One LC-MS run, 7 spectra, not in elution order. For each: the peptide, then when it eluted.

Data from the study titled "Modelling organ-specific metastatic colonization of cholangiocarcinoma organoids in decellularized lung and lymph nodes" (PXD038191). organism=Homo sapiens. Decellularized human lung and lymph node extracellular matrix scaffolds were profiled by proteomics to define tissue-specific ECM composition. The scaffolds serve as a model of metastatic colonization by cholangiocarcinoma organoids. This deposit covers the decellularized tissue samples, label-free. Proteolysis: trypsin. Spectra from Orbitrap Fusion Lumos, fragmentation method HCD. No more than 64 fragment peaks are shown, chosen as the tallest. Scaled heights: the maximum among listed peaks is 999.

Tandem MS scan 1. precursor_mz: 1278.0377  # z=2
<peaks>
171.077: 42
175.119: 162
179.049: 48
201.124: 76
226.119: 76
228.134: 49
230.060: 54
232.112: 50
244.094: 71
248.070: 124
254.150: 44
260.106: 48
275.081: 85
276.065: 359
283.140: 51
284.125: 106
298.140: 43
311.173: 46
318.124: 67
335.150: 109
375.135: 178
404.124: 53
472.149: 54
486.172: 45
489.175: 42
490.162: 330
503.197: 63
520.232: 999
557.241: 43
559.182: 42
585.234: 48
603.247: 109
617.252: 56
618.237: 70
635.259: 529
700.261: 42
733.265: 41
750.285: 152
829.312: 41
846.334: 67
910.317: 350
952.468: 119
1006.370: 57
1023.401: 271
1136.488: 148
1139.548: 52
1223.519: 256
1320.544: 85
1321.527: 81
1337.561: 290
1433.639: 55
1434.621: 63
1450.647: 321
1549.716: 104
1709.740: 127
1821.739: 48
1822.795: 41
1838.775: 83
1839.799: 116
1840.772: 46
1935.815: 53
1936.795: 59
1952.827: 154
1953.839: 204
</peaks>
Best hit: N[Deamidated]C[Carbamidomethyl]VDINEC[Carbamidomethyl]VLNSLLC[Carbamidomethyl]DN[Deamidated]GQC[Carbamidomethyl]R
Confidence: 0.99
Marked peaks: y1 175.119, int(SL) 201.124, int(IN) 228.134, int(C[Carbamidomethyl]V-CO) 232.112, int(NE) 244.094, a2 248.070, int(C[Carbamidomethyl]V) 260.106, b2 276.065, y2-NH3 318.124, y2 335.150, b3 375.135, int(NEC[Carbamidomethyl]) 404.124, b4-H2O 472.149, b4 490.162, int(NEC[Carbamidomethyl]V) 503.197, y4 520.232, b5-H2O 585.234, b5 603.247, y5-NH3 618.237, y5 635.259, b6-NH3 700.261, y6-NH3 733.265, y6 750.285, b7-NH3 829.312, b7 846.334, y7 910.317, b8 1006.370, y8 1023.401, y9 1136.488, y10 1223.519, y11-NH3 1320.544, y11 1337.561, y12 1450.647, y13 1549.716, y14 1709.740, y15 1838.775, y16-NH3 1935.815, y16 1952.827, y16 13C 1953.839
tR = 111.7 min

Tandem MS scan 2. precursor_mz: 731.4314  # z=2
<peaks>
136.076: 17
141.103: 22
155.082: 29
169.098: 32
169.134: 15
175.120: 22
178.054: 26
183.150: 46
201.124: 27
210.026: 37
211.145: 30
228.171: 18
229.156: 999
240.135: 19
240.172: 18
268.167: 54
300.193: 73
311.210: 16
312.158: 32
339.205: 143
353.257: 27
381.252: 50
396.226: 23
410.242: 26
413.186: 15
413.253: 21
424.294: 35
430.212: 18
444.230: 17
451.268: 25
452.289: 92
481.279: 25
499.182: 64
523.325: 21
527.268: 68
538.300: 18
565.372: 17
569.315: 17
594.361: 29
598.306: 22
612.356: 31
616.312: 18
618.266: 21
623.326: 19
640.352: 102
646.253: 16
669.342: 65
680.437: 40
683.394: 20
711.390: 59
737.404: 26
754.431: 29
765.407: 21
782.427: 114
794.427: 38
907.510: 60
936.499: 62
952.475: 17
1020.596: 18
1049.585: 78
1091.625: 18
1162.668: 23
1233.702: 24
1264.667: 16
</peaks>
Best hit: AAPLQGMLPGLLAPL
Confidence: 0.99
Marked peaks: int(AP-CO) 141.103, int(PG) 155.082, int(AP) 169.098, y2-H2O 211.145, y2 229.156, b3 240.135, int(LPG) 268.167, y3 300.193, int(PLQ) 339.205, int(LPGL) 381.252, int(PLQG) 396.226, int(APLQ) 410.242, int(LQGM) 430.212, int(PGLLA) 452.289, b5 481.279, int(PLQGM) 527.268, b6 538.300, int(PLQGML) 640.352, b7 669.342, y7 680.437, a8 754.431, b8-NH3 765.407, b8 782.427, b10 936.499, b11 1049.585, b12 1162.668, b13 1233.702
tR = 113.6 min

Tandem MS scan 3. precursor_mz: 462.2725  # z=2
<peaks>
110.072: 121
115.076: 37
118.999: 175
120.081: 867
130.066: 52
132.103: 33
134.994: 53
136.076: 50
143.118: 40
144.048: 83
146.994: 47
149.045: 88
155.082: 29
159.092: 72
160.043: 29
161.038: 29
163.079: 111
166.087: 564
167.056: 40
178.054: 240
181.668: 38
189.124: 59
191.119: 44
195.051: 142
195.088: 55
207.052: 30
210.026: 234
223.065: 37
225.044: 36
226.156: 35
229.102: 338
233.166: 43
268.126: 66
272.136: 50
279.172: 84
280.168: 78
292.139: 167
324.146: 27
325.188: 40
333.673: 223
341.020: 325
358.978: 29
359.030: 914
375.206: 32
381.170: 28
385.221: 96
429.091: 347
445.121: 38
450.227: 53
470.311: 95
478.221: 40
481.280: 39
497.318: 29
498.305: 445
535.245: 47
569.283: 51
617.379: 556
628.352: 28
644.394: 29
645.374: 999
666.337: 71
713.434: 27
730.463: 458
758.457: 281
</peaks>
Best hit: RDILFLF
Confidence: 0.95
Marked peaks: imm F 120.081, y1 166.087, b2 272.136, y2 279.172, b3 385.221, a4 470.311, b4-NH3 481.280, b4 498.305, a5 617.379, b5-NH3 628.352, b5 645.374, a6 730.463, b6 758.457
tR = 110.1 min

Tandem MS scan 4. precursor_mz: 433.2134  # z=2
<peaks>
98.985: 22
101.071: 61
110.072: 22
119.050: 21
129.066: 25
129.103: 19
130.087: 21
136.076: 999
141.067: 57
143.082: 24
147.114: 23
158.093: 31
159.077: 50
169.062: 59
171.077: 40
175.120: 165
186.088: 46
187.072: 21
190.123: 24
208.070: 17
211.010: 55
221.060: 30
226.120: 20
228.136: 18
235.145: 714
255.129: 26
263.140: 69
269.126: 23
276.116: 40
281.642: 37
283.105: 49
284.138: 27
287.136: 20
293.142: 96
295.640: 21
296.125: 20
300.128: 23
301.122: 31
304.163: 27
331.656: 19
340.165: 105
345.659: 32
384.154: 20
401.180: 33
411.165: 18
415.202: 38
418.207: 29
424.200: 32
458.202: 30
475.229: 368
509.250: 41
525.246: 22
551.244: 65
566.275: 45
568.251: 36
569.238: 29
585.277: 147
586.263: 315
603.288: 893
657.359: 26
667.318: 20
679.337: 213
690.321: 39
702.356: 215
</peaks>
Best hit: YVQGNER
Confidence: 0.99
Marked peaks: imm Q 101.071, imm Y 136.076, y1-NH3 158.093, y1 175.120, int(QG) 186.088, int(VQ) 228.136, a2 235.145, b2 263.140, y2-NH3 287.136, y5-H2O^2+ 293.142, y2 304.163, y3-NH3 401.180, y3 418.207, y4-NH3 458.202, y4 475.229, y5-H2O 585.277, y5-NH3 586.263, y5 603.288, y6 702.356
tR = 13.9 min

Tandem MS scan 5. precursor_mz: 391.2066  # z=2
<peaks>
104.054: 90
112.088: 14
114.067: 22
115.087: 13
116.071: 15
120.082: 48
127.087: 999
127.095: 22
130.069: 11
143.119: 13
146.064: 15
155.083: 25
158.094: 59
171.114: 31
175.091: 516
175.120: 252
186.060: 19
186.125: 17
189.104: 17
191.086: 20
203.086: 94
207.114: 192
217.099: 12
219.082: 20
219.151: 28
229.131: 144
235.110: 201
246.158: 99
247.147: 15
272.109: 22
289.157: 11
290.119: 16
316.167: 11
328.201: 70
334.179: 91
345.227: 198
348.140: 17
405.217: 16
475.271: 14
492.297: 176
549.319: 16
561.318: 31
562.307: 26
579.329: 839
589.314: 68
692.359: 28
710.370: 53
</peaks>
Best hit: AMSFVAR
Confidence: 0.99
Marked peaks: imm M 104.054, imm R-NH3 112.088, imm F 120.082, int(VA-CO) 143.119, y1-NH3 158.094, int(VA) 171.114, a2 175.091, y1 175.120, int(MS-CO) 191.086, b2 203.086, int(SF-CO) 207.114, int(SF-H2O) 217.099, int(MS) 219.082, int(FV-CO) 219.151, y2-NH3 229.131, int(SF) 235.110, y2 246.158, int(FV) 247.147, b3-H2O 272.109, b3 290.119, int(SFV-H2O) 316.167, y3-NH3 328.201, int(SFV) 334.179, y3 345.227, int(SFVA) 405.217, y4-NH3 475.271, y4 492.297, y5-H2O 561.318, y5-NH3 562.307, y5 579.329, y6-H2O 692.359, y6 710.370
tR = 42.9 min

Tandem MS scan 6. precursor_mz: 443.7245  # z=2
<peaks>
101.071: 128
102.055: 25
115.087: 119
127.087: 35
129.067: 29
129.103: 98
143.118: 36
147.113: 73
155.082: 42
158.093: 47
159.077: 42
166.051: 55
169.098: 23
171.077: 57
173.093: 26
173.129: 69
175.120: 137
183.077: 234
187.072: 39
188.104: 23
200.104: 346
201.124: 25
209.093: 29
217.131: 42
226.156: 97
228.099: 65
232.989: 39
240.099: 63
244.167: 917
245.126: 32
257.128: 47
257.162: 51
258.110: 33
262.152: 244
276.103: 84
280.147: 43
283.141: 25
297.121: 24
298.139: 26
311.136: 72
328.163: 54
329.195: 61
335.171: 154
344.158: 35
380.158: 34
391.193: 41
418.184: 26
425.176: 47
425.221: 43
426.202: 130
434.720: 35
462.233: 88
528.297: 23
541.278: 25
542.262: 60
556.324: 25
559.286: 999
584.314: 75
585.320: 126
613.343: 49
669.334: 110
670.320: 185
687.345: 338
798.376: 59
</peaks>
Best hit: AQQPAESR
Confidence: 0.99
Marked peaks: imm Q 101.071, imm E 102.055, y1-NH3 158.093, int(PA) 169.098, y1 175.120, b2-NH3 183.077, b2 200.104, y2-NH3 245.126, int(QQ) 257.128, y2 262.152, y5^2+ 280.147, int(PAE) 298.139, b3-NH3 311.136, b3 328.163, y6-H2O^2+ 335.171, y3 391.193, b4 425.221, int(QPAE) 426.202, p-H2O^2+ 434.720, y4 462.233, y5-H2O 541.278, y5-NH3 542.262, y5 559.286, y6-H2O 669.334, y6-NH3 670.320, y6 687.345, y7-NH3 798.376
tR = 8.6 min

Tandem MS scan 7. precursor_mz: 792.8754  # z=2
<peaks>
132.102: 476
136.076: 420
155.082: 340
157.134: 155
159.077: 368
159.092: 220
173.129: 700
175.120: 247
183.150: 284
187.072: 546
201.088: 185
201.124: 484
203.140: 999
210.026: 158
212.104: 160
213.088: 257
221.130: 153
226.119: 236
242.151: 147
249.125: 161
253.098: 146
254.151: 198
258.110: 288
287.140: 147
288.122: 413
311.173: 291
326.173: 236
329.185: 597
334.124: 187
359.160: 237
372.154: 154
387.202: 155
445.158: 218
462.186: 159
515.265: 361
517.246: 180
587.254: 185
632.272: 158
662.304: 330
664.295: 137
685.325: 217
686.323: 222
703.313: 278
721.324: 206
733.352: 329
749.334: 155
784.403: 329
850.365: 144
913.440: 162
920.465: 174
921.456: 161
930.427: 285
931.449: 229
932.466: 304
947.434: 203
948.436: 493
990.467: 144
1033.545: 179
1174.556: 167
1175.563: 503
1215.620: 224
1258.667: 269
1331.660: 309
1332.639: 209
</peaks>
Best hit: SLQWM[Oxidation]AGGTFTGEAL
Confidence: 0.99
Marked peaks: y1 132.102, imm W 159.092, a2 173.129, b2 201.124, y2 203.140, int(GEA) 258.110, int(TGE) 288.122, b3-H2O 311.173, b3 329.185, int(TGEA) 359.160, int(QWM[Oxidation]) 462.186, b4 515.265, b5 662.304, b9-H2O 930.427, b9 948.436
tR = 99.0 min